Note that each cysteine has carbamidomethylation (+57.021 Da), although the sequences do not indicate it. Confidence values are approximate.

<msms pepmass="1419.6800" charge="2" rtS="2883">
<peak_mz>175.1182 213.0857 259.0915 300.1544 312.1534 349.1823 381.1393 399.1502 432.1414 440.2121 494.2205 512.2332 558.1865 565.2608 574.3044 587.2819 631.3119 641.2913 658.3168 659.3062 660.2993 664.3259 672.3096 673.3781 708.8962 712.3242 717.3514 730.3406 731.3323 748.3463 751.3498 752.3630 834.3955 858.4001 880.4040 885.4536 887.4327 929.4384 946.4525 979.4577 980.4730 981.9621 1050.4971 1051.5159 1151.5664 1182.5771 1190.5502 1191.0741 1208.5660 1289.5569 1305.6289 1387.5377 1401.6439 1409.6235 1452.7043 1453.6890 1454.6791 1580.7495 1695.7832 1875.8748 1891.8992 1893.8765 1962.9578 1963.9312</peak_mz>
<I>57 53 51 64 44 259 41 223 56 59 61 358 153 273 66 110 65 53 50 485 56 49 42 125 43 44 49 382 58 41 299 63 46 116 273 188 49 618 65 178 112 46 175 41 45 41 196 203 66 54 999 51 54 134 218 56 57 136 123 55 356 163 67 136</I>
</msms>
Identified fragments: y1 = 175.12 | b2-H2O = 213.09 | int. GEL = 300.15 | int. PVD = 312.15 | y3 = 349.18 | b4-H2O = 399.15 | int. PVDQ = 440.21 | b5-H2O = 512.23 | y5 = 565.26 | int. PVDQF = 587.28 | b6-H2O = 659.31 | y6 = 664.33 | b7-H2O = 730.34 | b7 = 748.35 | y7 = 751.35 | b8-H2O = 858.40 | y8 = 880.40 | b9-H2O = 929.44 | y18 2+ = 946.45 | y9 = 979.46 | y19 2+ = 981.96 | y10 = 1050.50 | y11 = 1151.57 | y12-H2O = 1190.55 | y12 = 1208.57 | y13 = 1305.63 | y14 = 1452.70 | y15 = 1580.75 | y16 = 1695.78 | y18 = 1891.90 | y19 = 1962.96
Putative peptide: (ac)-TSGELFAQAPVDQFPGTAVESVTDSSR
Estimated probability: 0.99
Also possible: none in contention
Mods: acetylation on the N-terminus
Chemical formula: C122H188N32O46
Mass error: +3.5 ppm
Neutral mass: 2837.345 Da

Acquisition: Species: Homo sapiens. Proteolytic enzyme: trypsin. Ion dissociation was performed by HCD.